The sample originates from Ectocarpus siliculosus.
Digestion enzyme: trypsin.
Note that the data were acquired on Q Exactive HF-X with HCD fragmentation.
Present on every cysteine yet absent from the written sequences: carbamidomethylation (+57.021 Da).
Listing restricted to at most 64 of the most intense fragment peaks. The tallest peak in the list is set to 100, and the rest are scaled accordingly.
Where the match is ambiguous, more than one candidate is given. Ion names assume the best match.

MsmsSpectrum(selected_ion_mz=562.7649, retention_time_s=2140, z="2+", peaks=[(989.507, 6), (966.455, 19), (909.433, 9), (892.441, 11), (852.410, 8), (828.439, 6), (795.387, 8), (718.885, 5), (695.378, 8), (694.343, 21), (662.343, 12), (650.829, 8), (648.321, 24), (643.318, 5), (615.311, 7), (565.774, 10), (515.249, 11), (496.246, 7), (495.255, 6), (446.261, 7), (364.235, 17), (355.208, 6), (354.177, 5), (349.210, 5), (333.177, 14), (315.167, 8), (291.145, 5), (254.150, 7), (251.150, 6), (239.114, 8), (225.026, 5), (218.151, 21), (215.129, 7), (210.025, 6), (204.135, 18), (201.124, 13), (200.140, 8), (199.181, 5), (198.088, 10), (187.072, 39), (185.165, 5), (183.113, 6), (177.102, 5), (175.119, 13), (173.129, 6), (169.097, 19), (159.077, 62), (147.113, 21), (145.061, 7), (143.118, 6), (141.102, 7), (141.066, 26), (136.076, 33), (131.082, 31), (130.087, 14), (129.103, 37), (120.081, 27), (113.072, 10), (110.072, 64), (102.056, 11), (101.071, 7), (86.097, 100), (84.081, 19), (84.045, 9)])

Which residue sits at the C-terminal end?
It is lysine (K).

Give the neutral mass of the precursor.
Subtract 1.00728 from the m/z and multiply the result by 2: 1123.515 Da.

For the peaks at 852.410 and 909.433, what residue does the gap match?
A difference of 57.023 is observed; it matches glycine (G), residue mass 57.021.

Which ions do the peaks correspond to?
y1	147.113
y2	204.135
y3	333.177
y4	446.261
y6	648.321
y7	795.387
y8	852.410
y9	909.433
y10	966.455
b2	159.077
y1-18	129.103
y1-17	130.087
y3-18	315.167
b2-18	141.066
b3-18	198.088
a2	131.082
int SG	145.061
int EG	187.072
immonium E-18	84.045
immonium K-17	84.081
immonium L/I	86.097
immonium E	102.056
immonium F	120.081

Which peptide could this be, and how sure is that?
* ASGGGFSDIEGK | 99%

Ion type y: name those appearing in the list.
y1, y2, y3, y4, y6, y7, y8, y9 and y10.

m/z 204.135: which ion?
The ion at m/z 204.135 is y2, corresponding to the last 2 residues (GK), charge 1+.

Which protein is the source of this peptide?
inositol-phosphate phosphatase (Esi_0006_0139, D8LQJ2), residues 318 to 329.